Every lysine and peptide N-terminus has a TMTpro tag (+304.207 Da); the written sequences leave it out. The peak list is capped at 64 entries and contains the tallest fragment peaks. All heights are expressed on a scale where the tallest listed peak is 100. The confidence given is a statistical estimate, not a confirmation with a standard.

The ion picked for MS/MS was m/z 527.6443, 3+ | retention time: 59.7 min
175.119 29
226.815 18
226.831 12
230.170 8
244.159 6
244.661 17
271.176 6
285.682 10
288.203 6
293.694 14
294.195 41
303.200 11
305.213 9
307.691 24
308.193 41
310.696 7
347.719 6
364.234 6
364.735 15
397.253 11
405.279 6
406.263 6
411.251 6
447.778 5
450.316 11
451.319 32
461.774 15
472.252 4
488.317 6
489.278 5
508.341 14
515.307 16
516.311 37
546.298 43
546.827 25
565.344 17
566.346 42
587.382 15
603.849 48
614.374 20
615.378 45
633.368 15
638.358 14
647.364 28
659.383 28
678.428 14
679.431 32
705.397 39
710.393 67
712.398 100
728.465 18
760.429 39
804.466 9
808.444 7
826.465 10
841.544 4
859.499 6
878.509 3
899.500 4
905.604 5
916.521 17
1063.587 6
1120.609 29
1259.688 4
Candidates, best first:
- RGFGVTLGNSLR, 0.99
Molecular formula: C63[13C]7H118N20[15N]2O19
Explained intensity: 34%
Bond coverage: 11 of 11
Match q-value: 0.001
Protein: DNA-directed RNA polymerase subunit alpha (rpoA, Q6MJ36)
Observed mass: 1579.911 Da
Residues whose order the peaks leave open: none
Peak annotations: y1+ = 175.119, y2-NH3+ = 271.176, y2+ = 288.203, cleaved tag = 305.213, b5++ = 411.251, b6++ = 461.774, y4-NH3+ = 472.252, y4+ = 489.278, y5+ = 546.298, b8++ = 546.827, b9++ = 603.849, b10-H2O++ = 638.358, b10++ = 647.364, y6+ = 659.383, b4-NH3+ = 705.397, y7+ = 760.429, b5-NH3+ = 804.466, y8+ = 859.499, y9-NH3+ = 899.500, y9+ = 916.521, y10+ = 1063.587, y11+ = 1120.609

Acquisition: Digested with trypsin. The instrument was Orbitrap Fusion Lumos.